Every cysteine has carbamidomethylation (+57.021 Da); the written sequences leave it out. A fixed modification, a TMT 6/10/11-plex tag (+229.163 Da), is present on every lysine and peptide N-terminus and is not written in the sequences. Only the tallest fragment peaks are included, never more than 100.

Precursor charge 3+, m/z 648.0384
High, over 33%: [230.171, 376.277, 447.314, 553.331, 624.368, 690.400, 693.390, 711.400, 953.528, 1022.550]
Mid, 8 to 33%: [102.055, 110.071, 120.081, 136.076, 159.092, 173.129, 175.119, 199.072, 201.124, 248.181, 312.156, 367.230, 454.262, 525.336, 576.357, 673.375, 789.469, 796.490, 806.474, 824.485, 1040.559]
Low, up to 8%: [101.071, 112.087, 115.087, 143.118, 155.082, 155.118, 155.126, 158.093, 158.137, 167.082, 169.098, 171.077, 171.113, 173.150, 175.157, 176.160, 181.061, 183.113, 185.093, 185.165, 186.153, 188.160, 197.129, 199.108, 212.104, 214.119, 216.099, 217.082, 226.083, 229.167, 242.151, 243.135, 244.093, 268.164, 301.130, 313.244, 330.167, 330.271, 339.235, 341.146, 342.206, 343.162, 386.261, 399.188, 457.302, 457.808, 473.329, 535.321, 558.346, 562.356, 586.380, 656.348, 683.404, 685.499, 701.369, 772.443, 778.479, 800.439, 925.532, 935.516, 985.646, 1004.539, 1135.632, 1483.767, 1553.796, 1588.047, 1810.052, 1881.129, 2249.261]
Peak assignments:
imm E: 102.055
imm H: 110.071
int(VA-CO): 143.118
int(VA): 171.113
int(SL-CO): 173.129
int(SL-H2O): 183.113
int(ES-H2O): 199.072
int(SL): 201.124
int(VN): 214.119
int(NE-CO): 216.099
int(ES): 217.082
int(NE-H2O): 226.083
tag ion: 230.171
int(LE): 243.135
int(NE): 244.093
b3-H2O^2: 268.164
int(SLE-H2O): 312.156
int(SLE): 330.167
a1: 339.235
int(VNE): 343.162
b1: 367.230
y1: 376.277
y2: 447.314
b2: 454.262
a3: 525.336
b3-H2O: 535.321
b3: 553.331
y3-H2O: 558.346
y3: 576.357
b4: 624.368
y4-NH3: 673.375
a5: 683.404
y4: 690.400
b5-H2O: 693.390
b5: 711.400
y5-NH3: 772.443
y5: 789.469
a6: 796.490
b6-H2O: 806.474
b6: 824.485
a7: 925.532
b7-H2O: 935.516
b7: 953.528
b8-H2O: 1022.550
b8: 1040.559
b9-H2O: 1135.632
Ranking:
- HSVASLESIVNEAK [secure, 99%]
Modifications: only the fixed ones; Calculated mass: 1941.0937 Da; Error: -0.2 ppm; Intensity explained: 80%; Protein match: Lysine-specific demethylase 5A (KDM5A, P29375); Protein's organism: Homo sapiens; Precursor neutral mass: 1941.093 Da

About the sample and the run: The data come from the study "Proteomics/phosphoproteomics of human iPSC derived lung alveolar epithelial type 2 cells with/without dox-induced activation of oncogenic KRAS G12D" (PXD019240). Organism: Homo sapiens. The peptides come from proteins digested with trypsin. Measured on Q Exactive HF-X. Processing: isotope clusters collapsed and converted to charge 1; other peaks left as measured.